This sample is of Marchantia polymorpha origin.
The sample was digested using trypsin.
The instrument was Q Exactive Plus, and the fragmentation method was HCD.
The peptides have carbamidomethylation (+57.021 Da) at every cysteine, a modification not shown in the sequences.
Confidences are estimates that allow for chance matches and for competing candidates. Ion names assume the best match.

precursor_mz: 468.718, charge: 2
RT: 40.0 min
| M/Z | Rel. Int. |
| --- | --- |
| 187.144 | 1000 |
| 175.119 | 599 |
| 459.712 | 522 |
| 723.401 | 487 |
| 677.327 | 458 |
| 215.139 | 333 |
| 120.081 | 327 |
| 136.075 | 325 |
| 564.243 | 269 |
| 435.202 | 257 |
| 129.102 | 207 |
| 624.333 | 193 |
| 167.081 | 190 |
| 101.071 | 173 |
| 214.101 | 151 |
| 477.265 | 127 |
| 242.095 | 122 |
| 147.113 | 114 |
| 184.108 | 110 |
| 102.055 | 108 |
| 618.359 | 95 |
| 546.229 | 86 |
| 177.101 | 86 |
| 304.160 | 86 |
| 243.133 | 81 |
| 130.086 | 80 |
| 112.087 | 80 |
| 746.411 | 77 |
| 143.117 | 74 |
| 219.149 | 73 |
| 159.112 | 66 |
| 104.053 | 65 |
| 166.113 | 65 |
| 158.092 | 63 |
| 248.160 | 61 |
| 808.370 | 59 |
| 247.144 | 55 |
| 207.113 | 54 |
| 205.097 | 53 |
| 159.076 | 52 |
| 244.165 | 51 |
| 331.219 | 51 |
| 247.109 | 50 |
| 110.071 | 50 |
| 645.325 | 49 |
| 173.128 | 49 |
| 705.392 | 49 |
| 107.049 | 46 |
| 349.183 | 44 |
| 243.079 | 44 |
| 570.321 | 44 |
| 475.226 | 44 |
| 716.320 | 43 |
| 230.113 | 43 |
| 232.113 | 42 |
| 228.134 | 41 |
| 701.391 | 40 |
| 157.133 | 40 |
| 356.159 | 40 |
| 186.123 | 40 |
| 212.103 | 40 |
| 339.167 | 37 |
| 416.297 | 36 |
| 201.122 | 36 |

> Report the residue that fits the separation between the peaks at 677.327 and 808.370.
A residue mass of 131.040, that of methionine (M), matches the observed gap of 131.043.

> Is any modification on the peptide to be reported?
No modifications to list.

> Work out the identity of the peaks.
- y1 +R, 175.119
- y2 +E, 304.160
- y3 +M, 435.202
- y4 +E, 564.243
- y5 +L, 677.327
- y5(2+), 339.167
- y6 +M, 808.370
- y1-NH3, 158.092
- y4-H2O, 546.229
- b2-H2O, 242.095
- b2-NH3, 243.079
- b3-NH3, 356.159
- a1, 101.071
- a2, 232.113
- p-H2O(2+), 459.712
- imm. E, 102.055
- imm. M, 104.053
- imm. R-NH3, 112.087

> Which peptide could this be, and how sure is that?
QMLEMER 99%